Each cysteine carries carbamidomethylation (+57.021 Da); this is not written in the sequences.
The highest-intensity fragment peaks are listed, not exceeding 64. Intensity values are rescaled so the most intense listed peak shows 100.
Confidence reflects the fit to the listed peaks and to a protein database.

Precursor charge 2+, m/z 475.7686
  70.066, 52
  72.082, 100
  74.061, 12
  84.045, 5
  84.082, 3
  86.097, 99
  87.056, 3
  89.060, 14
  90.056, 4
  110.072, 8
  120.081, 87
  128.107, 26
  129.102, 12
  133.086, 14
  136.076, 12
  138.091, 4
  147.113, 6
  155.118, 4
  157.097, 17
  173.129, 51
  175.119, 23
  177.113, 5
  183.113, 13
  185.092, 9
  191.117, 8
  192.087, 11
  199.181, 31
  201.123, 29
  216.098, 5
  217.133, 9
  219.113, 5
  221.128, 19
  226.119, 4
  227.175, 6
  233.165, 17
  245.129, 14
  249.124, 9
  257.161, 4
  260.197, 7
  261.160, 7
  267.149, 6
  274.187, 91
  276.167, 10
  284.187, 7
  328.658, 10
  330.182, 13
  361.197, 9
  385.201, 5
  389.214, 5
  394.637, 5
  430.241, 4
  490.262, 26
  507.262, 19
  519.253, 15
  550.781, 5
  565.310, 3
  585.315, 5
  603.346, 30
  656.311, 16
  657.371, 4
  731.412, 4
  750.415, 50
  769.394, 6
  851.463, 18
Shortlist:
1. VTFLTDVR (high)
Modifications: none
Calculated mass: 949.5233 Da
Precursor mass error: -0.7 ppm
Matched intensity: 62%
Bond coverage: 7 of 7
Identified fragments: 72.082 immonium V, 74.061 immonium T, 86.097 immonium L/I, 120.081 immonium F, 173.129 a2, 175.119 y1, 183.113 b2-H2O, 201.123 b2, 221.128 int TF-CO, 233.165 int FL-CO, 249.124 int TF, 257.161 y2-NH3, 261.160 int FL, 274.187 y2, 330.182 b3-H2O, 389.214 y3, 490.262 y4, 603.346 y5, 750.415 y6, 851.463 y7

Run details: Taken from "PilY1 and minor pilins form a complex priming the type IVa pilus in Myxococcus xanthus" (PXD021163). Taxon: Myxococcus xanthus DK 1622. Sample details: strain: DK1622 derivative. For digestion, trypsin was used. Measured on Q Exactive.